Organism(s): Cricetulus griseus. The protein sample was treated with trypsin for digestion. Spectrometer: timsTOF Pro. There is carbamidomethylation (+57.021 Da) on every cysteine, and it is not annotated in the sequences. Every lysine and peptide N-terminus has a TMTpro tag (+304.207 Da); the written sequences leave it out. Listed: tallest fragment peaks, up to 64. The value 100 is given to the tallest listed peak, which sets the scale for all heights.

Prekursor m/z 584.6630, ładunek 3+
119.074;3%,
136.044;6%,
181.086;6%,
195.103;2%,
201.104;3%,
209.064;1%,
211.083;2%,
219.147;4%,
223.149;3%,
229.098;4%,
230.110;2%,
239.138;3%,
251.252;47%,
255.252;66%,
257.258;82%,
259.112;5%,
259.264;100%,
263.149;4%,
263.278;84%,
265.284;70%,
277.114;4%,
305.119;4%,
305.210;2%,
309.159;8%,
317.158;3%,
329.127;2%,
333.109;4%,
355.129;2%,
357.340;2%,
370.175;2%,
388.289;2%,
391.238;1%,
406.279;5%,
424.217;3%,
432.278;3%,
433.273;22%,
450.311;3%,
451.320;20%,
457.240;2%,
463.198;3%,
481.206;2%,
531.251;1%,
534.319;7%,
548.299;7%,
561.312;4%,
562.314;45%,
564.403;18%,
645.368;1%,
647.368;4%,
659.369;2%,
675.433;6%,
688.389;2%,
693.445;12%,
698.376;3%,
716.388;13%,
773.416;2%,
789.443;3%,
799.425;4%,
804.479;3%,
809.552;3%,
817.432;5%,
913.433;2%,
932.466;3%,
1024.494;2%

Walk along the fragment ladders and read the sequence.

From precursor m/z 584.6630 and charge 3+, the neutral mass comes to 1750.967 Da.

y ions, from the C-terminus, starting at water plus a proton (19.018):
y1 451.320: +432.302 = K(+304.21)
y2 564.403: +113.083 = L/I
y3 693.445: +129.042 = E
The gap from the last y ion to the whole peptide (MH+) is 1058.53, which corresponds to unidentified residues

b ladder (N-terminus first), start = proton (1.007):
b1 433.273: +432.266 = Q with the terminal +304.21
b2 562.314: +129.041 = E
b3 659.369: +97.055 = P
b4 716.388: +57.019 = G
b5 817.432: +101.044 = T

From b 817.432, y 693.445 and the neutral mass: 242.10 = a gap that could be N + Q

From these steps alone: QEPGT{242.10}ELK. Any L could be I.

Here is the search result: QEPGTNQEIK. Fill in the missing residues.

242.10 = NQ (calculated 242.102)
The whole peptide comes to 1750.971 Da, against 1750.967 measured.

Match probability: 0.99
Annotation: b2 562.314, b1 433.273, y1 451.320, y2 564.403, b4 716.388, y3 693.445, a2 534.319, y3-H2O 675.433, b5 817.432, b5-H2O 799.425, b4-H2O 698.376, a5 789.443, y4-NH3 804.479, a4 688.389, b3 659.369